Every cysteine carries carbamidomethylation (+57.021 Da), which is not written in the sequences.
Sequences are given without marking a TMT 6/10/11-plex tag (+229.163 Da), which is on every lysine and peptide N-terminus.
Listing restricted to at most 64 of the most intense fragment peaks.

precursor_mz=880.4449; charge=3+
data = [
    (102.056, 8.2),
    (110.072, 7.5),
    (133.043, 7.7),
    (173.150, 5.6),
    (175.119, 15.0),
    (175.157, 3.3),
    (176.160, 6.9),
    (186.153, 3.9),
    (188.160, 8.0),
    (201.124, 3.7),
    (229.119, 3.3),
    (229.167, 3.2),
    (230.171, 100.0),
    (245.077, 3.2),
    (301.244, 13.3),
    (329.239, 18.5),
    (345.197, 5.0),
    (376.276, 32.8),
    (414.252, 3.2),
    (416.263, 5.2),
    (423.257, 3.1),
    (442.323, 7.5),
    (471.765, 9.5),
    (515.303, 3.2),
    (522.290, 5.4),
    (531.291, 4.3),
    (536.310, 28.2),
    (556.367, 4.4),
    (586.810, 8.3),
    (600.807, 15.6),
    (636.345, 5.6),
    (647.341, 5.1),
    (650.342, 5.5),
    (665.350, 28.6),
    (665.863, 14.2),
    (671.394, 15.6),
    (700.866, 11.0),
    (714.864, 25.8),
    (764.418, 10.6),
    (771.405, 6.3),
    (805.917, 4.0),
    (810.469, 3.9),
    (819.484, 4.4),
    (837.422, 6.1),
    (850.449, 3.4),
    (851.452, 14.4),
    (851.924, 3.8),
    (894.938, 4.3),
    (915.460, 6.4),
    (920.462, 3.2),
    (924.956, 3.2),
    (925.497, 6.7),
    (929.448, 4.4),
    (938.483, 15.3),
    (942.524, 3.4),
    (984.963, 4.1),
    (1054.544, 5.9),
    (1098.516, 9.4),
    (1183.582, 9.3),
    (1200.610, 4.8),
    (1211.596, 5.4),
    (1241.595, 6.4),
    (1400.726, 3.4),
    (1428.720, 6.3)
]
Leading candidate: VLNDRDEEVELCSSVECK - firm
PTMs: only the fixed ones
Elemental formula: C103[13C]8H185N27[15N]2O40S2
Monoisotopic mass: 2638.2984 Da
Intensity explained: 74%
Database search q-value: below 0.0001
Source protein: Clustered mitochondria protein homolog (Cluh, Q5SW19)
Taxon: Mus musculus
Order not fixed by the main ion series: none
Matched peaks: 230.171 (intact tag), 376.276 (y1), 665.350 (y3), 536.310 (y2), 714.864 (b10²⁺), 329.239 (b1), 671.394 (b4), 600.807 (b8²⁺), 938.483 (y6), 851.452 (y5), 301.244 (a1), 764.418 (y4), 471.765 (b6²⁺), 1098.516 (y7), 1183.582 (b8-NH3), 102.056 (imm(E)), 133.043 (imm(C(cam))), 442.323 (b2), 925.497 (b6-NH3), 771.405 (b11²⁺), 1428.720 (b10), 1054.544 (b7-NH3), 650.342 (b9²⁺), 1211.596 (y8), 647.341 (y3-H2O), 1200.610 (b8), 929.448 (b14-H2O²⁺), 556.367 (b3), 894.938 (b13²⁺), 984.963 (y14²⁺), 810.469 (b5-NH3), 201.124 (internal-EV-CO), 1400.726 (a10), 942.524 (b6), 229.119 (internal-EV), 245.077 (internal-DE), 414.252 (b5²⁺)

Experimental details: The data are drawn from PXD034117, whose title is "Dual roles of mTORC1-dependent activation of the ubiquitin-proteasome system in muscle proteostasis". Sample organism: Mus musculus. Recorded for this sample: material: skeletal muscle. Proteins were digested with trypsin. The data come from Q Exactive HF.